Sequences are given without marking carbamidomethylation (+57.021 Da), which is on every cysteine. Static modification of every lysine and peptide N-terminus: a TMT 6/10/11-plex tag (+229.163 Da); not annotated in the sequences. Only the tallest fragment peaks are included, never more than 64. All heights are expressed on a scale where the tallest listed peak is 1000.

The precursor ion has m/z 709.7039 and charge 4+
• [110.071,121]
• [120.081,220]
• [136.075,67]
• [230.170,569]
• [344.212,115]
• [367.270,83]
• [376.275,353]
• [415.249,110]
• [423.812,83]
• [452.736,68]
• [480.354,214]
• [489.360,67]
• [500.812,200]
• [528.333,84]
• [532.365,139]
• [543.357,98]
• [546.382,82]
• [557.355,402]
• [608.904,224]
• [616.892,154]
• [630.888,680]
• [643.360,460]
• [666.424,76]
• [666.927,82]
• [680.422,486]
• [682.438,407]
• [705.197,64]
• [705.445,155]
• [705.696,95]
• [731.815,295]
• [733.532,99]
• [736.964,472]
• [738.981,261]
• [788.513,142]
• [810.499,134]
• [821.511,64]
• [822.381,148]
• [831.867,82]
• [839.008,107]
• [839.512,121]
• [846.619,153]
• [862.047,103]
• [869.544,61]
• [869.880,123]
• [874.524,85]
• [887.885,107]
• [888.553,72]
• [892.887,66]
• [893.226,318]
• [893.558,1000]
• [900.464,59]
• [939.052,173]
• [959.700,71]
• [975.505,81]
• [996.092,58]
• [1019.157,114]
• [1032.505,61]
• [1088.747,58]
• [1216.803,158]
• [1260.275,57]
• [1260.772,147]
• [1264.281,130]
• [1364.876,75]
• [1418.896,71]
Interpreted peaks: {"376.275": "y1 +K", "733.532": "y2 +K", "367.270": "y2(2+)", "846.619": "y3 +L", "423.812": "y3(2+)", "959.700": "y4 +I", "480.354": "y4(2+)", "1088.747": "y5 +E", "1216.803": "y7 +GA", "608.904": "y7(2+)", "682.438": "y8(2+) +F", "738.981": "y9(2+) +L", "788.513": "y10(2+) +V", "862.047": "y11(2+) +F", "731.815": "y13(3+) +KL", "344.212": "b1 +N", "415.249": "b2 +A", "528.333": "b3 +I", "643.360": "b4 +D", "500.812": "b5(2+) +K", "557.355": "b6(2+) +L", "1260.772": "b7 +F", "630.888": "b7(2+)", "680.422": "b8(2+) +V", "736.964": "b9(2+) +L", "810.499": "b10(2+) +F", "839.008": "b11(2+) +G", "874.524": "b12(2+) +A", "939.052": "b13(2+) +E", "705.197": "precursor-18(4+)", "705.445": "precursor-17(4+)", "120.081": "F immonium", "230.170": "cleaved tag", "705.696": "precursor-17(4+)+i", "839.512": "b11(2+)+i"}
Interpretation: NAIDKLFVLFGAEILKK
Estimated confidence: high
Not ruled out: none
Mods: only the fixed ones; Monoisotopic mass: 2834.7809 Da; Error: +2.0 ppm; Bond coverage: 16 of 16; Source protein: Transaldolase (Taldo1, Q93092); Location: 82-98; Organism: Mus musculus

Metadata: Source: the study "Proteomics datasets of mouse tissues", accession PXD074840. organism=Mus musculus. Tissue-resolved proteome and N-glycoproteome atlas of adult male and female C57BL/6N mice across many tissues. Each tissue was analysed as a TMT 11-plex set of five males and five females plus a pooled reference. Recorded for this sample: strain: C57BL/6N; sex: male and female mixed in TMT set. The digestion used trypsin. Mass spectrometer: Orbitrap Exploris 240. Fragmentation method: HCD.